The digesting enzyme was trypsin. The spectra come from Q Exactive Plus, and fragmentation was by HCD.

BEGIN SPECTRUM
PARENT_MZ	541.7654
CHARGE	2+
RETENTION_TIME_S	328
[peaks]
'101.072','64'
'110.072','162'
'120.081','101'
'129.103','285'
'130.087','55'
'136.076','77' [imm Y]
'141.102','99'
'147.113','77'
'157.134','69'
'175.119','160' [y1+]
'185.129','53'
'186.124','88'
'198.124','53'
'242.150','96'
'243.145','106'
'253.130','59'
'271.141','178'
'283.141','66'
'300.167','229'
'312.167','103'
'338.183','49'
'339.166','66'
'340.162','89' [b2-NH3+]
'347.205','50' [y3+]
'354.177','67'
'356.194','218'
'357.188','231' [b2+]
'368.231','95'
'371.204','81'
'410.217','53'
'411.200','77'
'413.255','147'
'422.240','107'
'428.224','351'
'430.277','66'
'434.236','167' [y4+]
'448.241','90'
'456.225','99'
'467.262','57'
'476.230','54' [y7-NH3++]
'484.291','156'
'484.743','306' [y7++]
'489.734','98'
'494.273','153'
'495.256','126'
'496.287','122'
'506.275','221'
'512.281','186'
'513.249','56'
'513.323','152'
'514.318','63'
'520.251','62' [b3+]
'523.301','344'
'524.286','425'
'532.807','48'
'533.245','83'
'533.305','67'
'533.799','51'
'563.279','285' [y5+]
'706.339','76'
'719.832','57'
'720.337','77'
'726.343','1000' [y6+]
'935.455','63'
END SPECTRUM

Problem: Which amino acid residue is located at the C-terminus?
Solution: Residue: arginine (R).

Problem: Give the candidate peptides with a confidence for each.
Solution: NK[GG]YESTAR
Certainty: near certain

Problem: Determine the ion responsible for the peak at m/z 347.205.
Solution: m/z 347.205, ion y3+, the last 3 residues (TAR), charge 1+.

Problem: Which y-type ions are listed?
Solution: y1, y3, y4, y5, y6 and y7.

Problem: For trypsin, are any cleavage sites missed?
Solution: Zero missed sites.